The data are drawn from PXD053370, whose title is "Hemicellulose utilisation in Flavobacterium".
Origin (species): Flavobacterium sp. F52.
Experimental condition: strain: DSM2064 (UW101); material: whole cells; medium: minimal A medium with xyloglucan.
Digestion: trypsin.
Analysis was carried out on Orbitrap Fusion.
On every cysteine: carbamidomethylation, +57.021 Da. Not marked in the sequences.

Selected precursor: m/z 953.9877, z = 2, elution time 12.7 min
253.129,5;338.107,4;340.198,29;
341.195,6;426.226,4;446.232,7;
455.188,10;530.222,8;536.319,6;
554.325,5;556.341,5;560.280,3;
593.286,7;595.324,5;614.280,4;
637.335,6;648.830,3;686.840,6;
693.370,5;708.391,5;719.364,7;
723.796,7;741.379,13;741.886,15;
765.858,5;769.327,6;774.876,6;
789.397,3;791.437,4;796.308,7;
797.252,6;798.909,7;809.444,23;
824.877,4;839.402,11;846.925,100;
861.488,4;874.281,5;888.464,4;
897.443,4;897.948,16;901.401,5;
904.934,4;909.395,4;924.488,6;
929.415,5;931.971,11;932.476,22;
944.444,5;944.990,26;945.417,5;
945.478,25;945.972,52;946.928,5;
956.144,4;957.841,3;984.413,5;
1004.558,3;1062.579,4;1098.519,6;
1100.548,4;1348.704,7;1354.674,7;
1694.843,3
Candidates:
1. ITPNKPGTPGVGNNNNANK (prob. 99%)
Chemical formula: C79H131N27O28
Calculated mass: 1905.9657 Da
Neutral mass: 1905.961 Da
Residues the ladder does not order: P3-N4, P6-G7, P9-G10, G12-N14, N16-K19
Assigned peaks: PNK internal = 340.198 | b4 = 426.226 | y4 = 446.232 | b5-H2O = 536.319 | b5 = 554.325 | y5 = 560.280 | b7 = 708.391 | y15²⁺ = 741.379 | y15²⁺ iso1 = 741.886 | y16-H2O²⁺ = 789.397 | b8-H2O = 791.437 | b8 = 809.444 | y17²⁺ = 846.925 | y18²⁺ = 897.443 | y9 = 944.444 | prec-H2O²⁺ = 944.990 | prec-NH3²⁺ = 945.478 | prec-NH3²⁺ iso1 = 945.972 | b11 = 1062.579 | y11 = 1098.519